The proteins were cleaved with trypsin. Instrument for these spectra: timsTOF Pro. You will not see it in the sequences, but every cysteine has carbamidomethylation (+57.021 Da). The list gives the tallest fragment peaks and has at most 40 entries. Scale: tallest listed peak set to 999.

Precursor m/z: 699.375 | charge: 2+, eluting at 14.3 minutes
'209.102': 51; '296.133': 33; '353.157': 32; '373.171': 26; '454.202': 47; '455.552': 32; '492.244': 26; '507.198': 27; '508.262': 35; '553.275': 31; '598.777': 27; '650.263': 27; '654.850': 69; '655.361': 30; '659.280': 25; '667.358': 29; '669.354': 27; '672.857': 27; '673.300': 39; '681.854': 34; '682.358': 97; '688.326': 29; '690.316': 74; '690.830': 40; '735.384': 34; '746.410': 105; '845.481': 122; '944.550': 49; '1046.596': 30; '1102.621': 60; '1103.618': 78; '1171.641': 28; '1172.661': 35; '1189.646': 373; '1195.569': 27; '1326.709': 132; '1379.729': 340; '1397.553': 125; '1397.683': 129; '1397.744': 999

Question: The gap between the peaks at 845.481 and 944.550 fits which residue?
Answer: The two peaks differ by 99.069; this matches valine (V), residue mass 99.068.

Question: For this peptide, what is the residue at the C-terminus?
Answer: Arginine (R).

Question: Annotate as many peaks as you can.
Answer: 209.102 b2, 296.133 b3, 353.157 b4, 454.202 b5, 553.275 b6, 654.850 y12-H2O^2, 735.384 b8-H2O, 746.410 y6, 845.481 y7, 944.550 y8, 1102.621 y10, 1103.618 y10 isotope, 1171.641 y11-H2O, 1189.646 y11, 1326.709 y12, 1397.744 precursor

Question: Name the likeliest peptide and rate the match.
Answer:
1. AHSGTVVTQQITR [very strong, 99%]

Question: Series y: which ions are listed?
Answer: y6, y7, y8, y10, y11 and y12.

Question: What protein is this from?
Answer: Plac8 onzin related protein 1 (ponzr1, A0A6P6PQI5, Carassius auratus), residues 110 to 122 (other genes whose proteins hold it: 5).

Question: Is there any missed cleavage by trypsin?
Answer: No missed sites.